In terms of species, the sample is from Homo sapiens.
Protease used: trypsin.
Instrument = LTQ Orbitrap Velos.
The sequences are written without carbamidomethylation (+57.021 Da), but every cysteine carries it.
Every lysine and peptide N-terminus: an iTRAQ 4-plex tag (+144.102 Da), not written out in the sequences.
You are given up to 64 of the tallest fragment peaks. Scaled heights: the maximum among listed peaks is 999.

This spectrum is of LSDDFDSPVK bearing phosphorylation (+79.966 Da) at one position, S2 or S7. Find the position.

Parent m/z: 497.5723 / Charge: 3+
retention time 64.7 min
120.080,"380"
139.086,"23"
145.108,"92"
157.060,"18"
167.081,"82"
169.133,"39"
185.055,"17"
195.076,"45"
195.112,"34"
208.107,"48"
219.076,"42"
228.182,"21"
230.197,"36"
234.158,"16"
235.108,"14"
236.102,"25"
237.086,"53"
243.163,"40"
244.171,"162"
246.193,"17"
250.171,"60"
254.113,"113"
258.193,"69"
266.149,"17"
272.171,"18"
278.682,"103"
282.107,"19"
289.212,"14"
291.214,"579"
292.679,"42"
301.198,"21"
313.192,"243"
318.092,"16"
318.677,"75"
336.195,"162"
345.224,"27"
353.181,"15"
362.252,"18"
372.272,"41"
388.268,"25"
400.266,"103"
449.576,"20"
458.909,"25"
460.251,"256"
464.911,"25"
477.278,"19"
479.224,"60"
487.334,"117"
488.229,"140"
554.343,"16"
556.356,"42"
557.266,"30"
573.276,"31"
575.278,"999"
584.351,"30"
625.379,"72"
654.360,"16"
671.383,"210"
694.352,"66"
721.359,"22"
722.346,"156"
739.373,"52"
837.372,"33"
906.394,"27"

What is seen for b3 at 460.251, b4 at 575.278 and b5 at 722.346 fits S7 and does not fit S2. The modification is located at S7, i.e. LSDDFDS(+79.97)PVK.

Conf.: 0.99
Fragment ions:
* 120.080 = Imm-F
* 145.108 = intact tag
* 230.197 = a1
* 244.171 = y3^2
* 258.193 = b1
* 278.682 = y4-H3PO4^2
* 291.214 = y1
* 318.092 = internal-SDD
* 336.195 = y5-H3PO4^2
* 345.224 = b2
* 372.272 = y2-H2O
* 460.251 = b3
* 464.911 = parent-H3PO4^3
* 487.334 = y3
* 556.356 = y4-H3PO4
* 557.266 = b4-H2O
* 575.278 = b4
* 671.383 = y5-H3PO4
* 694.352 = a5
* 722.346 = b5
* 837.372 = b6
* 906.394 = b7-H3PO4